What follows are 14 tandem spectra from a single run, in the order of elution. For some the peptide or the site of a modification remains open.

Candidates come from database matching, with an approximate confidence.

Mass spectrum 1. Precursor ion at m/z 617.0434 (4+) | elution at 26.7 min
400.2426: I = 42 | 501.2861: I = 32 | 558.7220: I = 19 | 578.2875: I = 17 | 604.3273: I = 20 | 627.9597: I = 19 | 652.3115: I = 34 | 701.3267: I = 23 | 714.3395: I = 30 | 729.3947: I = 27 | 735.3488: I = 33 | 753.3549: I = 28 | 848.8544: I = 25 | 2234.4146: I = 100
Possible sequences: {"HVAQSETVGEGSQEGFQHVADPR": "60%"}
Annotation: {"y10++": 578.2875, "b6": 652.3115, "y13++": 714.3395, "b7-H2O": 735.3488, "b7": 753.3549}

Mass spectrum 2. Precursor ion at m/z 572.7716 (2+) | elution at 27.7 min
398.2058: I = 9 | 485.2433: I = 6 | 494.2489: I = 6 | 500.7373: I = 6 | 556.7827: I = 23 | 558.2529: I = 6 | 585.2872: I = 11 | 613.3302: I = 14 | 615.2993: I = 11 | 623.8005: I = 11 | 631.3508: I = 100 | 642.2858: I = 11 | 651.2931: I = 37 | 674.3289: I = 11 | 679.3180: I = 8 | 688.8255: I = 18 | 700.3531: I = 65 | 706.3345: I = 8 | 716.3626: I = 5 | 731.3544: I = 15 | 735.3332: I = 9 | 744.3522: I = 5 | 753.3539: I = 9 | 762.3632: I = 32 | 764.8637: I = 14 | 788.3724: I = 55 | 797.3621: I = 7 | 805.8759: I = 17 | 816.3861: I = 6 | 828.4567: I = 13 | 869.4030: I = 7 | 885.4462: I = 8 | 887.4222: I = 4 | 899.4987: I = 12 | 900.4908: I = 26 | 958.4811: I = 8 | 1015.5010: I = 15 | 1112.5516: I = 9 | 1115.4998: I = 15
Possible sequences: no reliable match

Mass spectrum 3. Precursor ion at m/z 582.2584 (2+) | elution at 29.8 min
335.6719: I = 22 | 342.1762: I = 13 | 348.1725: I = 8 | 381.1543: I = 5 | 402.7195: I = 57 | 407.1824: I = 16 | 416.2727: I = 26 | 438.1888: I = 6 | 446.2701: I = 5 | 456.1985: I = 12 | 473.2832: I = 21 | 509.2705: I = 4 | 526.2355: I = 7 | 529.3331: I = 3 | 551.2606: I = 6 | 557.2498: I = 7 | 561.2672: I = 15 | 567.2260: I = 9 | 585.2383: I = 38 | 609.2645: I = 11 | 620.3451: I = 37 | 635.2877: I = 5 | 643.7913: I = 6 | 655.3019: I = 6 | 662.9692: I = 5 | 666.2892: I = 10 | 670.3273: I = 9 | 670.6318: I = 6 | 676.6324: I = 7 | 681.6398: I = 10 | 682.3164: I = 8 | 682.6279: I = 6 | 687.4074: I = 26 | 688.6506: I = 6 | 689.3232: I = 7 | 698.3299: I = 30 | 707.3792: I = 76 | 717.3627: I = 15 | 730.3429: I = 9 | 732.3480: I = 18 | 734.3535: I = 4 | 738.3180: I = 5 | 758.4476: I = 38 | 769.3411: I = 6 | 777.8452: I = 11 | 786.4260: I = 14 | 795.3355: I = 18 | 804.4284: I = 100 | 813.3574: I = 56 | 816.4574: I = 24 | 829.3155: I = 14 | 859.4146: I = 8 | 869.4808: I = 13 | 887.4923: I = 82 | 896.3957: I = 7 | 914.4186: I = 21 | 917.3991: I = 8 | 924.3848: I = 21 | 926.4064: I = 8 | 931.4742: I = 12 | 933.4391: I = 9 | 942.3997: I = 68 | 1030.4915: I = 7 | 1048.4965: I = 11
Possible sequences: no reliable match
Seems to contain ions of: FGHNEIDEPSFTQPK, 3+, precursor 582.61. Ions: b4 456.1985, b5 585.2383, b6 698.3299, y7 804.4284, b7 813.3574, b8 942.3997, y9 1048.4965

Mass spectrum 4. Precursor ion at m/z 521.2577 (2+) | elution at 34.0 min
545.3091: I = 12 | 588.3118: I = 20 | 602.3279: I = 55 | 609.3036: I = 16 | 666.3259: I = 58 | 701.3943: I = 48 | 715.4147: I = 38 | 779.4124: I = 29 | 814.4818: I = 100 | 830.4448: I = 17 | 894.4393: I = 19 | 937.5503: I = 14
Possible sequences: {"FDLGSIM[Oxidation]SR": "95%"}
Annotation: {"y6-CH4SO": 602.3279, "y5": 609.3036, "y6": 666.3259, "y7-CH4SO": 715.4147, "y7": 779.4124, "y8": 894.4393}

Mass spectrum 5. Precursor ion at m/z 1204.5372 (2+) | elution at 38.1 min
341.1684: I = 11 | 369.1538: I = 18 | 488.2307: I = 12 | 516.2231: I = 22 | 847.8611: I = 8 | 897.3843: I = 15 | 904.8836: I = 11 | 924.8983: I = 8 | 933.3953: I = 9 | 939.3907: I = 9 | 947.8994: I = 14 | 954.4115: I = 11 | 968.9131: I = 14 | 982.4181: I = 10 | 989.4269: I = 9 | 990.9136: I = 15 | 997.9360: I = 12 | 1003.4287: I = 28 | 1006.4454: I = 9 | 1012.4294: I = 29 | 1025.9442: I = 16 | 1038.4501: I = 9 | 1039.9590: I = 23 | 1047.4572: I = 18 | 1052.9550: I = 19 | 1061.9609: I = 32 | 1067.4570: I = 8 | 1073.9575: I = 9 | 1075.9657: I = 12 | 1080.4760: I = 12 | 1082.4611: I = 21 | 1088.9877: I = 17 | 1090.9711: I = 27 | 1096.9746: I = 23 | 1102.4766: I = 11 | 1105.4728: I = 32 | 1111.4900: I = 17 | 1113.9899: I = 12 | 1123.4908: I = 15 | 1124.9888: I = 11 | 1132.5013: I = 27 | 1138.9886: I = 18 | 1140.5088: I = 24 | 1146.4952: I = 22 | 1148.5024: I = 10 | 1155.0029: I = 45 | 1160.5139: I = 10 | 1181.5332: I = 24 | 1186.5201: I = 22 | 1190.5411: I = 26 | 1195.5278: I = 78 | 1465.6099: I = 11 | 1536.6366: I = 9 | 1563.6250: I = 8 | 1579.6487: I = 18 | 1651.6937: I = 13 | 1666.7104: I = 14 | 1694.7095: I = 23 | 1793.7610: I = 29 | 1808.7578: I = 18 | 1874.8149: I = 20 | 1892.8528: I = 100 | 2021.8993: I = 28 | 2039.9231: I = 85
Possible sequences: unidentified

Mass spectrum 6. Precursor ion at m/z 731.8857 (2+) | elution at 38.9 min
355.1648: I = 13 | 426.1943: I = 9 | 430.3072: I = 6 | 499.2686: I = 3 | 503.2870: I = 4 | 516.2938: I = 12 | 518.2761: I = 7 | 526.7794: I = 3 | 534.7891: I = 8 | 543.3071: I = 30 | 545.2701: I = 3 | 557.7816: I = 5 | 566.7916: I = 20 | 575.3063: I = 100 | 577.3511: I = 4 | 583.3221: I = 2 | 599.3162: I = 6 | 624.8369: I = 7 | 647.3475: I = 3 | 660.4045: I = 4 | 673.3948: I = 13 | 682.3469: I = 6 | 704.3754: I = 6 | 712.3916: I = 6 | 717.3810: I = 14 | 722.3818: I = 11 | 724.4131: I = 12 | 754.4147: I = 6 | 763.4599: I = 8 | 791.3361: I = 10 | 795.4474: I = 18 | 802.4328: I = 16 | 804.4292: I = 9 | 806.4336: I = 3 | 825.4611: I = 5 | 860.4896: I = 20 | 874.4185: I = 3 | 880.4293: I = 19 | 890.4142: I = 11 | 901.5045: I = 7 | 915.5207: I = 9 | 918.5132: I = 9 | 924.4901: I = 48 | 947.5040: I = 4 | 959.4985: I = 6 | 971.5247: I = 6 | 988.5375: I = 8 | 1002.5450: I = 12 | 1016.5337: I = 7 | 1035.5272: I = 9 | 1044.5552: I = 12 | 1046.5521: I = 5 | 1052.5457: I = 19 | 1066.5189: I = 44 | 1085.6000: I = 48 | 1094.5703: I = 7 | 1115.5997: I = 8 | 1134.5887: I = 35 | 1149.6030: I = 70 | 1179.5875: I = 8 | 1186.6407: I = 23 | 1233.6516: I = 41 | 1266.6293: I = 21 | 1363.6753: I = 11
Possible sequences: no peptide assigned

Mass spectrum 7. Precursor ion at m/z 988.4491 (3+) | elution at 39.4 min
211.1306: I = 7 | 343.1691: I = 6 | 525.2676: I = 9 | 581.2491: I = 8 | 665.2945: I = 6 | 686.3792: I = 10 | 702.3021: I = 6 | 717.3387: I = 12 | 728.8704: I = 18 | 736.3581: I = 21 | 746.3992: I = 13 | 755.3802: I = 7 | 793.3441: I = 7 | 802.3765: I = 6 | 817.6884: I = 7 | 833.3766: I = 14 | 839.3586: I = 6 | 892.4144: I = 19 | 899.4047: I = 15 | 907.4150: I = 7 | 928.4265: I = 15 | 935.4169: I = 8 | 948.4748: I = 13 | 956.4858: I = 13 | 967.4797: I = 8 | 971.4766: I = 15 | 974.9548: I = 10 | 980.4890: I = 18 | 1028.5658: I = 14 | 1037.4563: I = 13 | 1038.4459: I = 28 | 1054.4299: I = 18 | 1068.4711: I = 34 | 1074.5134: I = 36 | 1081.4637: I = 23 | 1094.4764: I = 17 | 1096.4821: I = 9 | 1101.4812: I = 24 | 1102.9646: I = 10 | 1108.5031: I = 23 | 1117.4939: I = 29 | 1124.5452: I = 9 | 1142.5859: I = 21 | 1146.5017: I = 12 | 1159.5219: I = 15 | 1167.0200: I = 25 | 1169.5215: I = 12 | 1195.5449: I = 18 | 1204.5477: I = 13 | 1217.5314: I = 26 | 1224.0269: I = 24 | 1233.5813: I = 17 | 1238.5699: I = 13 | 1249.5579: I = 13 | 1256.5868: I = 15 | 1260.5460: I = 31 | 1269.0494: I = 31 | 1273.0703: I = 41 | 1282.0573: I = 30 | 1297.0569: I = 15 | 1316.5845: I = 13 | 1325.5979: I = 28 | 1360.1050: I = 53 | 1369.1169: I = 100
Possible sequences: unknown

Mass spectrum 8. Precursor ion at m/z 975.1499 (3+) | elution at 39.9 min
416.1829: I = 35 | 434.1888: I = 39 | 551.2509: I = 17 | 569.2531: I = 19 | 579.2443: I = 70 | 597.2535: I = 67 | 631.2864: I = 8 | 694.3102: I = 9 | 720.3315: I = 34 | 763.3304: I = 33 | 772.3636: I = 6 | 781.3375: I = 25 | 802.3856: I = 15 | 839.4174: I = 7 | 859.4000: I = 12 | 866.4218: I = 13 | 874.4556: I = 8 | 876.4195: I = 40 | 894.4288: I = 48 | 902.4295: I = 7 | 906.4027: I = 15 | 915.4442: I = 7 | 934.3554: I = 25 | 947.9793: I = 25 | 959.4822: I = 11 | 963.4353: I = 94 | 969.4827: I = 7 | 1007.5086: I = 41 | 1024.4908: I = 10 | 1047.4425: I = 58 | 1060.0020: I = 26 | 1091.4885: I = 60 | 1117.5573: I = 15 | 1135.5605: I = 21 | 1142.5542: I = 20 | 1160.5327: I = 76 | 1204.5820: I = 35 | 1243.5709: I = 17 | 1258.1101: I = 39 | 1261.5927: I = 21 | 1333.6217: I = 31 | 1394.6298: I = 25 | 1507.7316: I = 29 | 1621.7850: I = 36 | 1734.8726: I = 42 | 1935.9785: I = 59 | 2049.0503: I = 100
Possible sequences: no peptide assigned

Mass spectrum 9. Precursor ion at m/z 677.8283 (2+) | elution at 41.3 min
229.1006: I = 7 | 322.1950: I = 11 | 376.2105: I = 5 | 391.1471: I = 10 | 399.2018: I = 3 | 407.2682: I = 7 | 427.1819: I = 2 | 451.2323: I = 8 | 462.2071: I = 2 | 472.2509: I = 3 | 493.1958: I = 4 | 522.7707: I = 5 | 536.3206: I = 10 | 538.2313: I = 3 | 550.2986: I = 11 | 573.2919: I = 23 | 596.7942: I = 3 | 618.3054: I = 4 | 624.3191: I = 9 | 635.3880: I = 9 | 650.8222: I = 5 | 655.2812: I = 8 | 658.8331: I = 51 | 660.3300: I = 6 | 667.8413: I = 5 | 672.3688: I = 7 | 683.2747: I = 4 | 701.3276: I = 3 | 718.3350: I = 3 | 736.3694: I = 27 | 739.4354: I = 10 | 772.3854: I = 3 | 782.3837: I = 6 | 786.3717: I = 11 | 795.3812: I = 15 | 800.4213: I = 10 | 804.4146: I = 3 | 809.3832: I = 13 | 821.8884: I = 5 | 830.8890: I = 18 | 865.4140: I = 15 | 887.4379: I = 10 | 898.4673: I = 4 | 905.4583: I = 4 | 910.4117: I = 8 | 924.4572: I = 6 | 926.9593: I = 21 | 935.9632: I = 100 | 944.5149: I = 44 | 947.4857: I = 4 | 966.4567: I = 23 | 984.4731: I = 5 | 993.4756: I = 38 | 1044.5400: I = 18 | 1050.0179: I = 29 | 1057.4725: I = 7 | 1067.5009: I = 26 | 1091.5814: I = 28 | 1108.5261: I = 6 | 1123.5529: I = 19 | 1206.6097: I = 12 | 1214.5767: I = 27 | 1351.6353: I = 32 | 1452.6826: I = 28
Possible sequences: no peptide assigned

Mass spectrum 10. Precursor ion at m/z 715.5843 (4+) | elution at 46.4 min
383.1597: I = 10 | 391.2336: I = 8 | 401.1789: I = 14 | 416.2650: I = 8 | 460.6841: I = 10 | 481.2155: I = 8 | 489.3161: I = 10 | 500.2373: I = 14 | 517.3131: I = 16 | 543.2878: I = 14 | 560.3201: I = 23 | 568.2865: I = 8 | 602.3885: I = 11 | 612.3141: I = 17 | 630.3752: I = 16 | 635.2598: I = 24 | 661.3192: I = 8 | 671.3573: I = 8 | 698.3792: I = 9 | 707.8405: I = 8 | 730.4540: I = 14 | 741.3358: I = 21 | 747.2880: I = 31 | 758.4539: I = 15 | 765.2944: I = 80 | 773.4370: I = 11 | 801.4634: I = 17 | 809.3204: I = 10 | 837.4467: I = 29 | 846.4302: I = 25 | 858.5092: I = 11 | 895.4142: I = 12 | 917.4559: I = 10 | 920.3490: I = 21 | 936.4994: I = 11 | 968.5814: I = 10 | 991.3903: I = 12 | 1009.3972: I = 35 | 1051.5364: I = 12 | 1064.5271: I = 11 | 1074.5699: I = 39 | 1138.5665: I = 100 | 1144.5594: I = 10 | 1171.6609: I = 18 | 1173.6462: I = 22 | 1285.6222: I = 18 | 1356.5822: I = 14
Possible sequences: no reliable match

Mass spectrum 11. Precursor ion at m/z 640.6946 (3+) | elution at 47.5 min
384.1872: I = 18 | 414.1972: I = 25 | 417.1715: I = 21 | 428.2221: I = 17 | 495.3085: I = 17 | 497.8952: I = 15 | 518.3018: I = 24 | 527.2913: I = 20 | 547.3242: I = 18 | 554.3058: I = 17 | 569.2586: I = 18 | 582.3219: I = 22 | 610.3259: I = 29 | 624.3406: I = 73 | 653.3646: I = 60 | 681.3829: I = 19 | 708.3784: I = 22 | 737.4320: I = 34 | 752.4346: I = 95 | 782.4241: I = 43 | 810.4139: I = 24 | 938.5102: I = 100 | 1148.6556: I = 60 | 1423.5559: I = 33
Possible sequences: unidentified

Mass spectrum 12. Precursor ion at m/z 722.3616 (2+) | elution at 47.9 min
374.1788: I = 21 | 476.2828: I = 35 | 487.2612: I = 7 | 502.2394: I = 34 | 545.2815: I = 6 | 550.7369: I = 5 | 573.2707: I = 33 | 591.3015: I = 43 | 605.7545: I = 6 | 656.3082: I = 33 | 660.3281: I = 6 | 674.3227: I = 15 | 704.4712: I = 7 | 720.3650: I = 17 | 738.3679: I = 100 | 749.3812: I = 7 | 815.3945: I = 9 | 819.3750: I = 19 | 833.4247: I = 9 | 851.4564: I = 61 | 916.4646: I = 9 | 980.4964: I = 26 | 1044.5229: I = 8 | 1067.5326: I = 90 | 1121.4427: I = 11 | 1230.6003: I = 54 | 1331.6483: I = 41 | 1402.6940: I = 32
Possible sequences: unassigned

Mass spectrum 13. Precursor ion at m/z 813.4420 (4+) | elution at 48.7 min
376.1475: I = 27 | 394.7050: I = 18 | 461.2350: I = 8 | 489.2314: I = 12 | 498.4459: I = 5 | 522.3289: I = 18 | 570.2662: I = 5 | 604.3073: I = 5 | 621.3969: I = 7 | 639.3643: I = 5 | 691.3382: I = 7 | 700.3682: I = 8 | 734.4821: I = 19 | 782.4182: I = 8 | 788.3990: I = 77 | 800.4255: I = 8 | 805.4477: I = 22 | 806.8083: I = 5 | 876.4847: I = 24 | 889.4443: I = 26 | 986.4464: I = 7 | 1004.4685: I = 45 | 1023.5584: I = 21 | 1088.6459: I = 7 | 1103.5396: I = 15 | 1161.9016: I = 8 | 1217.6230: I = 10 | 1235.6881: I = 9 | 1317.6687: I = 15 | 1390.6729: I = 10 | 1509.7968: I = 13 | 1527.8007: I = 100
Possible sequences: {"VLPPITLPADAFPDYIPITIVDTPSSIDNR": "90%"}
Annotation: {"y7++": 394.7050, "PPITL internal": 522.3289, "y5": 604.3073, "b6": 621.3969, "y6": 691.3382, "b7": 734.4821, "y7": 788.3990, "y8": 889.4443, "y9-H2O": 986.4464, "y9": 1004.4685, "b11": 1088.6459, "y10": 1103.5396, "b12": 1235.6881, "y12": 1317.6687, "y14-H2O": 1509.7968, "y14": 1527.8007}

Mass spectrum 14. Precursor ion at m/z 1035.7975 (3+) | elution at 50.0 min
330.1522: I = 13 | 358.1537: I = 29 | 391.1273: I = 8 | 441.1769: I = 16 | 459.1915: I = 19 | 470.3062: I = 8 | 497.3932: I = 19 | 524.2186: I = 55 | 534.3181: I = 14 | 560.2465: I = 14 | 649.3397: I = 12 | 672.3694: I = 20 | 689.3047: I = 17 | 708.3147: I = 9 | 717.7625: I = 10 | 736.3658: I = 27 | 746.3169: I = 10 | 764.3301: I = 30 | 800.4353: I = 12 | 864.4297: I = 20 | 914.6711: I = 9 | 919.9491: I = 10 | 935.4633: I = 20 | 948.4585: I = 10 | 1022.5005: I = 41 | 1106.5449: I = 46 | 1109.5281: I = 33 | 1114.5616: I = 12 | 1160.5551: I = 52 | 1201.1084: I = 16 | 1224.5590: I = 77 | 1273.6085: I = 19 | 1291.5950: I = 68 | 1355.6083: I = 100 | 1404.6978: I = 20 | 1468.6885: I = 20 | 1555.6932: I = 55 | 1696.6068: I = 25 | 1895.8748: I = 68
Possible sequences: {"[Gln->pyro-Glu]-QM[Oxidation]VTTFGMSDIGPWSLMDSSAQSDVIM[Oxidation]R": "99%"}
Annotation: {"a3": 330.1522, "GMSD internal": 391.1273, "b4-H2O": 441.1769, "b4": 459.1915, "y4": 534.3181, "b5": 560.2465, "y5": 649.3397, "y6-CH4SO": 672.3694, "b6-H2O": 689.3047, "y6": 736.3658, "b7-H2O": 746.3169, "b7": 764.3301, "y7-CH4SO": 800.4353, "y7": 864.4297, "y8": 935.4633, "y17++": 948.4585, "y9": 1022.5005, "y10": 1109.5281, "y11-CH4SO": 1160.5551, "y11": 1224.5590, "y12-CH4SO": 1291.5950, "y12": 1355.6083, "y13": 1468.6885, "y14": 1555.6932, "y17": 1895.8748}

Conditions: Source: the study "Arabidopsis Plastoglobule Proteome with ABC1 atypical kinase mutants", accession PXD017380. The sample was taken from Arabidopsis thaliana. Sample details: strain: Col-0; time: 2.5 weeks growth; medium: soil, 16 hour photoperiod. Peptides were generated by digestion with trypsin. Data acquired on Q Exactive.